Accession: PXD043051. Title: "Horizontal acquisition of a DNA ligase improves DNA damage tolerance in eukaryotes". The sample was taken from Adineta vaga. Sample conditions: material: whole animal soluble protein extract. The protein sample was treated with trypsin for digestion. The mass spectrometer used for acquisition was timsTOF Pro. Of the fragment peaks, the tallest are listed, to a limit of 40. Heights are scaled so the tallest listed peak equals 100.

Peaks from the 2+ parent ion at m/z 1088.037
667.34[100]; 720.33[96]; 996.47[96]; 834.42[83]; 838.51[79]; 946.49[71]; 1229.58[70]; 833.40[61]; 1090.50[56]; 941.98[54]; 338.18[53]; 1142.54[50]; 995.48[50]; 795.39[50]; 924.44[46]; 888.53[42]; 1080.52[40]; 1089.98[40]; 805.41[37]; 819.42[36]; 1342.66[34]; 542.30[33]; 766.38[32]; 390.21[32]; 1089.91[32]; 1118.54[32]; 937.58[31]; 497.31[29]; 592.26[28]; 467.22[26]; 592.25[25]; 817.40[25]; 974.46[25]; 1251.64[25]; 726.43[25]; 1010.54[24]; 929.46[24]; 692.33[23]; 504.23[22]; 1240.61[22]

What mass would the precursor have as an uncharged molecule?
M = (m/z − 1.00728) × 2 = 2174.059 Da.

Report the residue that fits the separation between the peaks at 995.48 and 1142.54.
The two peaks differ by 147.06; this matches phenylalanine (F), residue mass 147.07.

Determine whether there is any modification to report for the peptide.
None.

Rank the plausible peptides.
YELGEQLLSFAEQSLEYR
Match probability: 99%

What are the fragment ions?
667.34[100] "y5"; 720.33[96] "b6"; 996.47[96] "?"; 834.42[83] "?"; 838.51[79] "?"; 946.49[71] "b8"; 1229.58[70] "y10"; 833.40[61] "b7"; 1090.50[56] "?"; 941.98[54] "y16++"; 338.18[53] "y2"; 1142.54[50] "y9"; 995.48[50] "y8"; 795.39[50] "y6"; 924.44[46] "y7"; 888.53[42] "?"; 1080.52[40] "?"; 1089.98[40] "?"; 805.41[37] "a7"; 819.42[36] "?"; 1342.66[34] "y11"; 542.30[33] "?"; 766.38[32] "?"; 390.21[32] "?"; 1089.91[32] "?"; 1118.54[32] "?"; 937.58[31] "?"; 497.31[29] "?"; 592.26[28] "b5"; 467.22[26] "y3"; 592.25[25] "?"; 817.40[25] "?"; 974.46[25] "?"; 1251.64[25] "b11"; 726.43[25] "?"; 1010.54[24] "?"; 929.46[24] "b8-NH3"; 692.33[23] "a6"; 504.23[22] "?"; 1240.61[22] "?"

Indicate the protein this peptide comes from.
CSN12-like protein (EDS130_LOCUS26001, A0A814X9A4, Adineta ricciae), residues 182 to 199; the same sequence is also encoded elsewhere (other genes: 1).